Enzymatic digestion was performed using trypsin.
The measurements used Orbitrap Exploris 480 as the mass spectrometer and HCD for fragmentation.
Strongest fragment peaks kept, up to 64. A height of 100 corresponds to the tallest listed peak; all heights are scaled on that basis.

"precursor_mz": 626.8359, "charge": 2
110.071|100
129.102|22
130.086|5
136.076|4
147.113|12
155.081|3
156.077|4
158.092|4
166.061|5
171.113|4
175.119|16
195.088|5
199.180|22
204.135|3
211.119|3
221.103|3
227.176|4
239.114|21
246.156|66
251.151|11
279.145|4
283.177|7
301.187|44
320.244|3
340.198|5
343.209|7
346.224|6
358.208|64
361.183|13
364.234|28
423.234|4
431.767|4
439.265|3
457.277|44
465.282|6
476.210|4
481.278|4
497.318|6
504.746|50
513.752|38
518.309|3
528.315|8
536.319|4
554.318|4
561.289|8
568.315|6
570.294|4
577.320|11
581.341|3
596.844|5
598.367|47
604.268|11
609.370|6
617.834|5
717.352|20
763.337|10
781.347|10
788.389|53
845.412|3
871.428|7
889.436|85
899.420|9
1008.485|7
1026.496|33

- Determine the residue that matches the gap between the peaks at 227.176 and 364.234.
  Peak-to-peak difference 137.058; matches histidine (H), residue mass 137.059.

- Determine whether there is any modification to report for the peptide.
  No, there is none to report.

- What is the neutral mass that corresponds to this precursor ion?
  The value is 1251.657 Da, the product of (m/z − 1.00728) and 2.

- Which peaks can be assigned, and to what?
  - 110.071: immonium H
- 158.092: y1-NH3
- 175.119: y1
- 199.180: a2
- 211.119: int(HT-CO)
- 221.103: int(HT-H2O)
- 227.176: b2
- 239.114: int(HT)
- 246.156: y2
- 251.151: int(IH)
- 346.224: b3-H2O
- 361.183: y3
- 364.234: b3
- 423.234: int(IHTA)
- 465.282: b4
- 476.210: y4
- 504.746: y9-H2O++
- 513.752: y9++
- 518.309: b5-H2O
- 536.319: b5
- 561.289: y10-H2O++
- 570.294: y10++
- 604.268: y5
- 617.834: precursor-H2O++
- 717.352: y6
- 788.389: y7
- 871.428: y8-H2O
- 889.436: y8
- 1008.485: y9-H2O
- 1026.496: y9

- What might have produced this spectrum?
  IIHTALQDDAR
How sure: 0.99

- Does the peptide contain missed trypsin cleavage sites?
  It has none.

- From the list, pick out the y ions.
  y1, y2, y3, y4, y5, y6, y7, y8, y9 and y10.

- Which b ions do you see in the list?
  b2, b3, b4 and b5.